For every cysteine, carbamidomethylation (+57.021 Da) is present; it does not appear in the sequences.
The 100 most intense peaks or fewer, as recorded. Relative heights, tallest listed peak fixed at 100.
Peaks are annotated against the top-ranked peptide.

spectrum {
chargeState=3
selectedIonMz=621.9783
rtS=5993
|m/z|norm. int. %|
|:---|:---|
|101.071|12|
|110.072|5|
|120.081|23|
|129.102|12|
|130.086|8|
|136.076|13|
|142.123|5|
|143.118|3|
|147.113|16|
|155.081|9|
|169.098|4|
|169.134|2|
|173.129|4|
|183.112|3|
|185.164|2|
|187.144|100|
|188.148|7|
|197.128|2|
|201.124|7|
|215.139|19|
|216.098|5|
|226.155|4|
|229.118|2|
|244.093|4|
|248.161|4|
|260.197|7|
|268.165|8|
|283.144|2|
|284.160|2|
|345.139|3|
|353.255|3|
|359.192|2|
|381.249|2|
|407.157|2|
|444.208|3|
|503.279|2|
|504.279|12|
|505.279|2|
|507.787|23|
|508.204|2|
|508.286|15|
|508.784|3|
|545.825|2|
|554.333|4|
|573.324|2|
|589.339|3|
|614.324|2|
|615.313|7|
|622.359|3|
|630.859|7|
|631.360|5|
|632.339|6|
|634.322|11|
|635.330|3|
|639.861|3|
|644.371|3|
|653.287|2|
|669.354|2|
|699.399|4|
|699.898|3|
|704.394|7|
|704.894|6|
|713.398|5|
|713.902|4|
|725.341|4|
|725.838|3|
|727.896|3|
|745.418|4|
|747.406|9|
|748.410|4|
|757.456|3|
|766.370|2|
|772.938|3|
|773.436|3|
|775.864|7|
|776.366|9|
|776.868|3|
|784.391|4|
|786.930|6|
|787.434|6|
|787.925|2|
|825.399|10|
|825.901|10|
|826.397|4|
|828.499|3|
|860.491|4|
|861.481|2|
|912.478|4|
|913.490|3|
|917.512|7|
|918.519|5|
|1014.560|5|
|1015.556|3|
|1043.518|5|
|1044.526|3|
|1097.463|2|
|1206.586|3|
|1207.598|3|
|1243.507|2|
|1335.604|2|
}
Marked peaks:
  120.081 imm. F
  129.102 y1-18
  130.086 y1-17
  136.076 imm. Y
  147.113 y1
  173.129 internal VT-28
  183.112 internal VT-18
  187.144 a2
  188.148 a2 13C
  197.128 b2-18
  201.124 internal VT
  215.139 b2
  216.098 internal TN
  244.093 internal NE
  260.197 y2
  345.139 internal TNE
  407.157 internal NEY
  444.208 internal VTNE
  508.204 internal TNEY
  554.333 y4
  669.354 y5
  725.341 y11^2
  725.838 y11^2 13C
  766.370 y6-18
  775.864 y12^2
  776.366 y12^2 13C
  776.868 y12^2 13C2
  784.391 y6
  825.399 y13^2
  825.901 y13^2 13C
  826.397 y13^2 13C2
  912.478 y7
  913.490 y7 13C
  1043.518 y8
  1044.526 y8 13C
  1206.586 y9
  1207.598 y9 13C
Call: TIVTNEYMKDDFFIK, probability 99%
Elemental formula: C86H130N18O26S
Mass error: +0.3 ppm
Share of listed intensity explained: 52%
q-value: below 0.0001
Species: Homo sapiens
Measured neutral mass: 1862.913 Da
Order not fixed by the main ion series: T1-I2, N5-E6
Likely co-fragmented peptide: LDPGLIMEQVK, 2+, precursor 621.84. Ions: b2 229.118, y4 503.279, y5 634.322, y6 747.406, y7 860.491, y8 917.512, y9 1014.560

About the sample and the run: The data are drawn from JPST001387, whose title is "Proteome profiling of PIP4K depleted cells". Organism of origin: Homo sapiens. Sample conditions: strain: U2OS; material: cells. Proteolytic enzyme: trypsin. Measured on Q Exactive.